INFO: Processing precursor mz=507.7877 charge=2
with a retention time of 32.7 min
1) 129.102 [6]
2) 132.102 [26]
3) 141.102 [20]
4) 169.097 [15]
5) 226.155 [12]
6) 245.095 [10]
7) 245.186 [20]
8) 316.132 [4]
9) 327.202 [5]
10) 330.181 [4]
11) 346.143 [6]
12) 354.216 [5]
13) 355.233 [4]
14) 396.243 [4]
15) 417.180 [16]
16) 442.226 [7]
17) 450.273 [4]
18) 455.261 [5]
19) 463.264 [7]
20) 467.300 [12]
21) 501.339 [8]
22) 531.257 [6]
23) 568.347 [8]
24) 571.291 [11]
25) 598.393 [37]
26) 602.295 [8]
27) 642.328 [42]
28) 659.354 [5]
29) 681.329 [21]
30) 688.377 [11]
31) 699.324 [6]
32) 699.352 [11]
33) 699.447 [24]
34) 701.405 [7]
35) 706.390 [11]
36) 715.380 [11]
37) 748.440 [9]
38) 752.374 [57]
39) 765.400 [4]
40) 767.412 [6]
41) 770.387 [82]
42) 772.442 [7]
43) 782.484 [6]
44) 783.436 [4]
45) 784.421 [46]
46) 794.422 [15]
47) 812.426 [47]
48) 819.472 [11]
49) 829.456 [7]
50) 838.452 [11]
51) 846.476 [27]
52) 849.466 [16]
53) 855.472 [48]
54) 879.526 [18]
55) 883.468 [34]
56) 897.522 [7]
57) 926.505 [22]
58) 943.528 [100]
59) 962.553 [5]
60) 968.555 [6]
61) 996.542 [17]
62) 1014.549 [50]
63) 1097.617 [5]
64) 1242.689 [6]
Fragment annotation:
| m/z | ion |
|---|---|
| 132.102 | y1 |
| 245.186 | y2 |
| 501.339 | y4 |
| 598.393 | y5 |
| 846.476 | y7 |
| 943.528 | y8 |
| 169.097 | b2 |
| 316.132 | b3 |
| 417.180 | b4 |
| 642.328 | b6 |
| 770.387 | b7 |
| 883.468 | b8 |
| 355.233 | y3-H2O |
| 829.456 | y7-NH3 |
| 879.526 | y8-CH4SO |
| 926.505 | y8-NH3 |
| 463.264 | y8-H2O(2+) |
| 706.390 | b7-CH4SO |
| 752.374 | b7-H2O |
| 819.472 | b8-CH4SO |
| 141.102 | a2 |
| 855.472 | a8 |
| 226.155 | int PK |
| 245.095 | int PM[+15.9949] |
| 327.202 | int TPK |
| 346.143 | int PM[+15.9949]T |
| 354.216 | int PKQ |
| 455.261 | int TPKQ |
| 467.300 | int PKQI |
| 571.291 | int PM[+15.9949]TPK |
| 699.352 | int PM[+15.9949]TPKQ |
Peptide: APM[+15.9949]TPKQIL, 99%
Mods: oxidation on M3
Elemental formula: C45H79N11O13S
Precursor error: +2.8 ppm
Intensity explained: 63%
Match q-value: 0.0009
Measured neutral mass: 1013.561 Da
Order not fixed by the main ion series: none

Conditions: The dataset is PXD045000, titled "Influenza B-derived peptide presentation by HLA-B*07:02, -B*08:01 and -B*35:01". Taxon: Homo sapiens. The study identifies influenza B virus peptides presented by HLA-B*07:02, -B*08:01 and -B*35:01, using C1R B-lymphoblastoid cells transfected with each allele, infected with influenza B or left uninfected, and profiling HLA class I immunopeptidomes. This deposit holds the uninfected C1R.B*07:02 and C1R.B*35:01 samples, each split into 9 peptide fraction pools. Cryomilled cell lysis, HLA-I immunoaffinity purification with W6/32, acid elution, RP-HPLC fractionation pooled into 9 pools, iRT peptides spiked; DDA LC-MS/MS on Q Exactive Plus. Recorded for this sample: strain: C1R.B*07:02; material: B-lymphoblastoid cells; genotype: transfected with HLA-B*07:02; treatment: uninfected; extract: HLA class I peptides immunopurified with W6/32 antibody; fraction: pool 6. Enzyme field: none; sample not digested.